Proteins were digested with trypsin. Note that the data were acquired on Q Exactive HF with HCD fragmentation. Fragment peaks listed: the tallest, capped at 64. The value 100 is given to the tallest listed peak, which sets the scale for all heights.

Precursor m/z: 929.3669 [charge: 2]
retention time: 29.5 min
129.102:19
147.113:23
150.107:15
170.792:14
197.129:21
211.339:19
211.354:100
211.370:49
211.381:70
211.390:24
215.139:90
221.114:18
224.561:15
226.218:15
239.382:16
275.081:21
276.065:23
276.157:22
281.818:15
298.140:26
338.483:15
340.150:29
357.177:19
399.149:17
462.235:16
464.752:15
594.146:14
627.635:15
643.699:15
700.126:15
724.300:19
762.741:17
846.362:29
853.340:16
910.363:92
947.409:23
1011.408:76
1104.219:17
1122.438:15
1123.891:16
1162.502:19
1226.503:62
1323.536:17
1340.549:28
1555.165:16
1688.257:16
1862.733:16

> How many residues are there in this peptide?
A total of 15 residues.

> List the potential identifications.
EIDC(cam)NSQTGEM(ox)DWEK
Estimated probability: 0.99

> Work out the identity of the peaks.
129.102 [y1-H2O], 147.113 [y1], 215.139 [a2], 276.157 [y2], 340.150 [b3-H2O], 462.235 [y3], 724.300 [y5], 846.362 [y7-CH4SO], 853.340 [y6], 910.363 [y7], 947.409 [y8-CH4SO], 1011.408 [y8], 1122.438 [y9-NH3], 1162.502 [y10-CH4SO], 1226.503 [y10], 1340.549 [y11]